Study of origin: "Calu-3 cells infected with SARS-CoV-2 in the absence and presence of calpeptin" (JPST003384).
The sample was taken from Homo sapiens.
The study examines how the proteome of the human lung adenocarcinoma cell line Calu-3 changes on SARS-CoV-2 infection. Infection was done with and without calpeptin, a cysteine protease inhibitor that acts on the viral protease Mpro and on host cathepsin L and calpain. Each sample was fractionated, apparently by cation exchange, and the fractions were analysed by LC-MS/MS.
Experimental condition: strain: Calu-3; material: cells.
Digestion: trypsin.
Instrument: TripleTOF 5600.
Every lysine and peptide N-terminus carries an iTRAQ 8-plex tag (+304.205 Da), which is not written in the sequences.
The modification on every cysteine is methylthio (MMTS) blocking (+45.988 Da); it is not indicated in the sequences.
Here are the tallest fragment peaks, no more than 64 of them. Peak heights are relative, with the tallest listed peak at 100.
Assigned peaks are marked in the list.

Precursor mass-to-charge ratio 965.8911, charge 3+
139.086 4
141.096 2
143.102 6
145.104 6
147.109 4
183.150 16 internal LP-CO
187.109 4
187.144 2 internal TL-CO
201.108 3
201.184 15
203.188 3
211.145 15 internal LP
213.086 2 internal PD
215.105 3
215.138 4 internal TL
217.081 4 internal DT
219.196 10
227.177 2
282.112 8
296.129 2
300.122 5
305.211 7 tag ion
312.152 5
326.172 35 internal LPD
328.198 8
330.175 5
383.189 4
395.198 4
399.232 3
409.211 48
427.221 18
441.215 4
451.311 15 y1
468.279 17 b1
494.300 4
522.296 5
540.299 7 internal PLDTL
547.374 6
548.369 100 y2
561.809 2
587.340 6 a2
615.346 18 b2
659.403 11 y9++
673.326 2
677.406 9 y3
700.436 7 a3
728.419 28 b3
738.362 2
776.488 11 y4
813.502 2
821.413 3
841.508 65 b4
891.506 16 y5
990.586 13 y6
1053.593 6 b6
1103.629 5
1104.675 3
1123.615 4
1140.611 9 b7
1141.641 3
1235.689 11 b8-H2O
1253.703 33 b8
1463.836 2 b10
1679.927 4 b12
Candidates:
1. YFILPDSLPLDTLLVDVEPK (confident, 99%)
Modifications: only the fixed ones
Theoretical neutral mass: 2894.6506 Da
Mass error: +0.3 ppm
Bonds covered: 16 of 19
Organism: Homo sapiens
Measured neutral mass: 2894.651 Da